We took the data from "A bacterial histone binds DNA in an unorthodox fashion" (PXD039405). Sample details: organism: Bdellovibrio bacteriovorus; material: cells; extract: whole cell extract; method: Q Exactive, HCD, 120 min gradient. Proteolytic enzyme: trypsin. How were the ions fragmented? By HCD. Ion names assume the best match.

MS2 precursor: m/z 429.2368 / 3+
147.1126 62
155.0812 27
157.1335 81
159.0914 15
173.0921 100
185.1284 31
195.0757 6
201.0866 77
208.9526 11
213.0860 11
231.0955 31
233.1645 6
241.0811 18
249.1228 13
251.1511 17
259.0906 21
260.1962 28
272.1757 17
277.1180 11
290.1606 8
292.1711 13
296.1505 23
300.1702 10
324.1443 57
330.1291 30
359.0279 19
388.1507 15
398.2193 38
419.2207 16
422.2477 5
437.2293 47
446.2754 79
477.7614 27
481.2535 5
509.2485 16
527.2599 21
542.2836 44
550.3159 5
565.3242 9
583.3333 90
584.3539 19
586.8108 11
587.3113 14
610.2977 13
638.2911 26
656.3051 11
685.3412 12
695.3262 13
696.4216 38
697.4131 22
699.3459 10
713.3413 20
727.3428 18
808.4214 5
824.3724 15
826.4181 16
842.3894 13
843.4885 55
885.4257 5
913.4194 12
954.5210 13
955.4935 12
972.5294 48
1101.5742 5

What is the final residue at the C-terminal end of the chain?
Lysine, symbol K.

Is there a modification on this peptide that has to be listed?
No.

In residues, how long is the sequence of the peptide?
Its length is 10 residues.

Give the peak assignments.
y1 +K 147.1126
y2 +L 260.1962
y3 +W 446.2754
y4 +H 583.3333
y4++ 292.1711
y5 +L 696.4216
y6 +F 843.4885
y6++ 422.2477
y7 +E 972.5294
y8 +E 1101.5742
y9++ +A 586.8108
b2 +LA 185.1284
y4-H2O 565.3242
y7-H2O 954.5210
y7-H2O++ 477.7614
y8-H2O++ 542.2836
a2 157.1335
internal AE-CO 173.0921
internal AE 201.0866
internal EE-CO 231.0955
internal EE-H2O 241.0811
internal EF-CO 249.1228
internal LH 251.1511
internal EE 259.0906
internal WL-CO 272.1757
internal EF 277.1180
internal HW-CO 296.1505
internal WL 300.1702
internal HW 324.1443
internal AEE 330.1291
internal FLH 398.2193
internal LHW 437.2293
internal EFLH 527.2599
internal LHWL 550.3159
Imm-W 159.0914
y9++ isotope 587.3113

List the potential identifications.
LAEEFLHWLK
Assignment confidence: 99%
Competing matches: none found

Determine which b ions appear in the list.
b2.